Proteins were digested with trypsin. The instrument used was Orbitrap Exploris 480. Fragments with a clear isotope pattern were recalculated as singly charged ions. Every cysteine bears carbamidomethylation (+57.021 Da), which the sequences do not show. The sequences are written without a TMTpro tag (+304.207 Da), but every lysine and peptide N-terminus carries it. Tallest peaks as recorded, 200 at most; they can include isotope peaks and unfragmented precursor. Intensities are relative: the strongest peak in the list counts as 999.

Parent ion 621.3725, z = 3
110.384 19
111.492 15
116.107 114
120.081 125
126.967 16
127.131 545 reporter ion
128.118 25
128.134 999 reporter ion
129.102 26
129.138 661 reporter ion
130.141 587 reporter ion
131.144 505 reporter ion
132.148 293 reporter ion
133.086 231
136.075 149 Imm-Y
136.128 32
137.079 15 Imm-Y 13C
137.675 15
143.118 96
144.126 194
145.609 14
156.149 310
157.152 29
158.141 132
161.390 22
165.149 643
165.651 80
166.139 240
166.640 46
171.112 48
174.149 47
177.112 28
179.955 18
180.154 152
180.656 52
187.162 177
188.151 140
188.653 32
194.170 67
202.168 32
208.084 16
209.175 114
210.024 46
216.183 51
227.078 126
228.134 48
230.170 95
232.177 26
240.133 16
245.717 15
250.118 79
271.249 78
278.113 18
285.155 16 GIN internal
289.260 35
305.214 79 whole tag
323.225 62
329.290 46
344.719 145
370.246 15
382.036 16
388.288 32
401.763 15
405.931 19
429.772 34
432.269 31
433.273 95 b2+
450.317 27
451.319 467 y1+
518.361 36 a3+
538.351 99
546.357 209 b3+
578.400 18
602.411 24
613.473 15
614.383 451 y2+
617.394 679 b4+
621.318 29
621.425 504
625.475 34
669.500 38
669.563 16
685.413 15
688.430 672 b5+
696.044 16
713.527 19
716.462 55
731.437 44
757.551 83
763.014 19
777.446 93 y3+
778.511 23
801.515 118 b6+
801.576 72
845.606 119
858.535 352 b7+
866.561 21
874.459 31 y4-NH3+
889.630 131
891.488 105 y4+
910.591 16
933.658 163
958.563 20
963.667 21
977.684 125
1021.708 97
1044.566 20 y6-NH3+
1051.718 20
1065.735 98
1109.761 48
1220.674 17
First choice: GAIAALGINYYK
Estimated confidence: confident, 99%
Mods: only the fixed ones
Formula: C75[13C]14H142N16[15N]4O22
Error: -0.1 ppm
Intensity explained: 53%
Bond coverage: 10 of 11
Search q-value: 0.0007